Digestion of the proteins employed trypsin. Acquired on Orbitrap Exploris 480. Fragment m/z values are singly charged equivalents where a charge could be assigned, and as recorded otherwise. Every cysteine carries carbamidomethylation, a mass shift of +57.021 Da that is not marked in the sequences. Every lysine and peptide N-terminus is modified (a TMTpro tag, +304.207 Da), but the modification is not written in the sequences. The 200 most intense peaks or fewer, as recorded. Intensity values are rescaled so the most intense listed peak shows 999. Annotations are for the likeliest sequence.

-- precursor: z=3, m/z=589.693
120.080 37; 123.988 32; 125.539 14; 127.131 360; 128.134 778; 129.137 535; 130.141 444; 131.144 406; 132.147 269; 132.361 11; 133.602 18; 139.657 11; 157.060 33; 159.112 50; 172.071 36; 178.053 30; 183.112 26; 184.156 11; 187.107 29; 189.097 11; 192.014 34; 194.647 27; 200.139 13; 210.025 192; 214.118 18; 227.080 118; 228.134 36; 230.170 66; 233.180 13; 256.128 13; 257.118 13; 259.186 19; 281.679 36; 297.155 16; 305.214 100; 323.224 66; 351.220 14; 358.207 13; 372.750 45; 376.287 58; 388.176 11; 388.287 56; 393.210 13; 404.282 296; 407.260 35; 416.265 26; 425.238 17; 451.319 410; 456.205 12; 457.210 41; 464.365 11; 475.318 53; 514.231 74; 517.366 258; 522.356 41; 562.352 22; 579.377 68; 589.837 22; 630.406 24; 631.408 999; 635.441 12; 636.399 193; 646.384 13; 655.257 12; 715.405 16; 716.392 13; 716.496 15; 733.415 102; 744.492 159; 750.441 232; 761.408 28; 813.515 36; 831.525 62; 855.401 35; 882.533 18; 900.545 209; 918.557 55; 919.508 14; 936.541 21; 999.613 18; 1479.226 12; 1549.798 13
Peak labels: 127.131: reporter ion, 128.134: reporter ion, 129.137: reporter ion, 130.141: reporter ion, 131.144: reporter ion, 132.147: reporter ion, 159.112: int. SV-CO, 172.071: int. NG, 187.107: int. SV, 200.139: int. NI-CO, 214.118: int. VN, 228.134: int. NI, 281.679: y2-NH3++, 305.214: whole tag, 451.319: y1+, 517.366: b2+, 562.352: y2-NH3+, 579.377: y2+, 631.408: b3+, 636.399: y3+, 716.496: a4+, 733.415: y4-NH3+, 744.492: b4+, 750.441: y4+, 813.515: b5-H2O+, 831.525: b5+, 900.545: b6-H2O+, 918.557: b6+, 919.508: y6-NH3+, 936.541: y6+, 999.613: b7-H2O+
Ranked matches: {"IVNISSVNGQK": "fairly high, 95%"}
Calculated mass: 1766.0547 Da
Intensity explained: 76%
Bonds covered: 9 of 10
Measured neutral mass: 1766.057 Da